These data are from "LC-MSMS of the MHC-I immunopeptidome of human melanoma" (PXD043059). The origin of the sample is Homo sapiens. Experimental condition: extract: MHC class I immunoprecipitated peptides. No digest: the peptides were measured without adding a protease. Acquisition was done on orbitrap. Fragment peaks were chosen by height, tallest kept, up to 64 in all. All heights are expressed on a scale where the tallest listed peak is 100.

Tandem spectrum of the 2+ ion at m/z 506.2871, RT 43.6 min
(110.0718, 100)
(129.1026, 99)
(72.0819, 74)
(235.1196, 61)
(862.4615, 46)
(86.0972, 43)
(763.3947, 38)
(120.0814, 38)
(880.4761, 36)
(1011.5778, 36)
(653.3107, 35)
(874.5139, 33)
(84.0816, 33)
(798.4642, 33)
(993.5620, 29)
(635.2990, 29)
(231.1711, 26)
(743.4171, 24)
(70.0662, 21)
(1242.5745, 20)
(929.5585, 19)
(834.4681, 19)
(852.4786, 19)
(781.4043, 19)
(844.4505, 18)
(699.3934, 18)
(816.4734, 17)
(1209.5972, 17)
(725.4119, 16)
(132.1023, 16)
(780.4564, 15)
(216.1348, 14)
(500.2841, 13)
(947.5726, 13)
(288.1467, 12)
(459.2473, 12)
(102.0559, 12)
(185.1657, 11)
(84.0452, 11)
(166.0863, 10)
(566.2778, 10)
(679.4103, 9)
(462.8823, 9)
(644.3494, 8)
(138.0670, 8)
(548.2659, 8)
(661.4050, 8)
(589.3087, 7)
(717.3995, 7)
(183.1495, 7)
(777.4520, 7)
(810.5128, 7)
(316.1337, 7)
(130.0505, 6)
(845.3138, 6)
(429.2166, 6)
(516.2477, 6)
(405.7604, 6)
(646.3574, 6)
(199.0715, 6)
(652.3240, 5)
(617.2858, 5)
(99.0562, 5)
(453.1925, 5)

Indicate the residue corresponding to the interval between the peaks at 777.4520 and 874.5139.
The gap equals 97.0619 and corresponds to proline (P), which has a residue mass of 97.0528.

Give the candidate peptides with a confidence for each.
HPAM[Oxidation]LSKVL (near certain)

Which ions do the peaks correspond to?
Imm-P: 70.0662
Imm-V: 72.0819
Imm-K-NH3: 84.0816
Imm-L/I: 86.0972
Imm-H: 110.0718
y1: 132.1023
internal-SK: 216.1348
y2: 231.1711
b2: 235.1196
b3-H2O: 288.1467
internal-PAM[Oxidation]: 316.1337
internal-PAM[Oxidation]L: 429.2166
b4: 453.1925
internal-PAM[Oxidation]LS: 516.2477
b5-H2O: 548.2659
b5: 566.2778
b6-CH4SO: 589.3087
b6-H2O: 635.2990
internal-PAM[Oxidation]LSK: 644.3494
b6: 653.3107
b7-H2O: 763.3947
y7: 777.4520
b7: 781.4043
y8-CH4SO: 810.5128
b8-CH4SO: 816.4734
a8: 852.4786
b8-H2O: 862.4615
y8: 874.5139
b8: 880.4761

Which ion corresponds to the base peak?
Peak at m/z 110.0718, assigned Imm-H: the immonium ion of histidine.

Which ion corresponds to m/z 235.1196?
Peak m/z 235.1196 -> b2: the first 2 residues (HP), charge 1+.

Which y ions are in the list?
y1, y2, y7 and y8.

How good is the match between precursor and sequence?
+1.3 ppm, based on a calculated m/z of 506.2864.